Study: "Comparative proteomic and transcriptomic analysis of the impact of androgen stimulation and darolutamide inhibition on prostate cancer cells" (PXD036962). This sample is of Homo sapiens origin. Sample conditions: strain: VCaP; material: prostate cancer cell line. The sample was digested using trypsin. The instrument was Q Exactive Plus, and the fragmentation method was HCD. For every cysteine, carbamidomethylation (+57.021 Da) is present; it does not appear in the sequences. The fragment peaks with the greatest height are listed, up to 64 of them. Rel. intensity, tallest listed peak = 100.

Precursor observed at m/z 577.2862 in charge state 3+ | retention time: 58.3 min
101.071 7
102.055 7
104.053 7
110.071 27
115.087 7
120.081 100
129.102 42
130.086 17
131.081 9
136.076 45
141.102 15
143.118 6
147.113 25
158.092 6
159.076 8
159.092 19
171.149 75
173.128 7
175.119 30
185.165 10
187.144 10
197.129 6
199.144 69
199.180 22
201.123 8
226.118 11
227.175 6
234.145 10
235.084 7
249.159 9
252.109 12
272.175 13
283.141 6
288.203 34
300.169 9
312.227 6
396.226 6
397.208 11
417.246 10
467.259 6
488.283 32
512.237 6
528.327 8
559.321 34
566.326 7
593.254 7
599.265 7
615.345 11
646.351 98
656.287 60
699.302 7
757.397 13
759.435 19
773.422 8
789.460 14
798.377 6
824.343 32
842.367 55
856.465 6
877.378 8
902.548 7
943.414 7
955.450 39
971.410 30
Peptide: KYDADSSGFISAAELR (confident, 99%)
Elemental formula: C75H116N20O27 | Calculated mass: 1728.8319 Da | Precursor error: +2.8 ppm | Share of listed intensity explained: 39% | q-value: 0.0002 | Source protein: Secretagogin (SCGN, O76038) | Organism: Homo sapiens
Peak labels: 102.055 -> immonium E, 120.081 -> immonium F, 136.076 -> immonium Y, 158.092 -> y1-NH3, 175.119 -> y1, 288.203 -> y2, 417.246 -> y3, 488.283 -> y4, 559.321 -> y5, 593.254 -> b5, 646.351 -> y6, 759.435 -> y7, 824.343 -> b8, 943.414 -> a9, 971.410 -> b9